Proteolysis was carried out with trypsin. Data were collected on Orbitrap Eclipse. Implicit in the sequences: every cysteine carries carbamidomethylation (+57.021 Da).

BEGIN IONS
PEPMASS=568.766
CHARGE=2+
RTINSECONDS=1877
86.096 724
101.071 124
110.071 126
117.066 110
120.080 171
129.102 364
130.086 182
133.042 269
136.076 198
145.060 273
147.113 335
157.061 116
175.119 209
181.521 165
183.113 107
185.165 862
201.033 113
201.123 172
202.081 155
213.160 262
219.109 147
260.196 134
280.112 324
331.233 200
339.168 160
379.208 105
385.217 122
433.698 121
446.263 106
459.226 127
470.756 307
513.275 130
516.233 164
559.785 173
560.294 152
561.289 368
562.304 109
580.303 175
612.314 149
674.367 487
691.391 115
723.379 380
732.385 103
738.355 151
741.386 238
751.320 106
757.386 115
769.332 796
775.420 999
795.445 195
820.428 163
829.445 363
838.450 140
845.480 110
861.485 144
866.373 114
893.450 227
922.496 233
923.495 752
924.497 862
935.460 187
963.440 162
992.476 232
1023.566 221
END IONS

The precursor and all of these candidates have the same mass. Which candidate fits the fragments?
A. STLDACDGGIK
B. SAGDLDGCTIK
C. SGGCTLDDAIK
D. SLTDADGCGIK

C, namely SGGCTLDDAIK. In terms of matched b and y ions, the counts are 2 for A, 2 for B, 11 for C and 3 for D.

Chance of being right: 0.99
Peak labels: {"imm. L/I": 86.096, "a2": 117.066, "y1-H2O": 129.102, "y1-NH3": 130.086, "imm. C(cam)": 133.042, "b2": 145.060, "y1": 147.113, "b3": 202.081, "y2": 260.196, "y3": 331.233, "y7-H2O^2": 379.208, "y4": 446.263, "y8-H2O^2": 459.226, "y5": 561.289, "y6": 674.367, "y7": 775.420, "y8": 935.460, "y9": 992.476}